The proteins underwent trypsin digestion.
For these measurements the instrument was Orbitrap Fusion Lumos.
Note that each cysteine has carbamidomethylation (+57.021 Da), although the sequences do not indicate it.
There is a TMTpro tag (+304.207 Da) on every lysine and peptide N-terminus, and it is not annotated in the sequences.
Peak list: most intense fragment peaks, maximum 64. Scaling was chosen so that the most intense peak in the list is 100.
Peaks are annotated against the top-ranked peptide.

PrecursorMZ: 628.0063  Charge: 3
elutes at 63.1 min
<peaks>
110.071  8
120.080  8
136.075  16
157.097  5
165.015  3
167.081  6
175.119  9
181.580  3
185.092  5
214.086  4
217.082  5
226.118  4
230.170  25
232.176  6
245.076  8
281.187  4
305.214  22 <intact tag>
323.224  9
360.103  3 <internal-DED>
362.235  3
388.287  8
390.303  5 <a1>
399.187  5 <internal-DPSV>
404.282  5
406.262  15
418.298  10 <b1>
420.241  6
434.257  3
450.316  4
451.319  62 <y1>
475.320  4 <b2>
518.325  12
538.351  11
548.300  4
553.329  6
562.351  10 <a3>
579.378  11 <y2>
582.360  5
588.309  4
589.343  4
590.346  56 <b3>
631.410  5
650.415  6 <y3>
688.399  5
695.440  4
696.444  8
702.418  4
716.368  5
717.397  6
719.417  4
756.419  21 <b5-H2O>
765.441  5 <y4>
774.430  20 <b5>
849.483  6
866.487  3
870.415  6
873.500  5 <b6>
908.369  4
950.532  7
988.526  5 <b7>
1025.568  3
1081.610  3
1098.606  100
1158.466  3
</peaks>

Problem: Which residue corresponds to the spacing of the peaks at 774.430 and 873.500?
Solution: The match is valine (V): gap 99.070, residue mass 99.068.

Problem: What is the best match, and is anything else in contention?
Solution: IGDPSVDEDAQK
Estimated confidence: 99%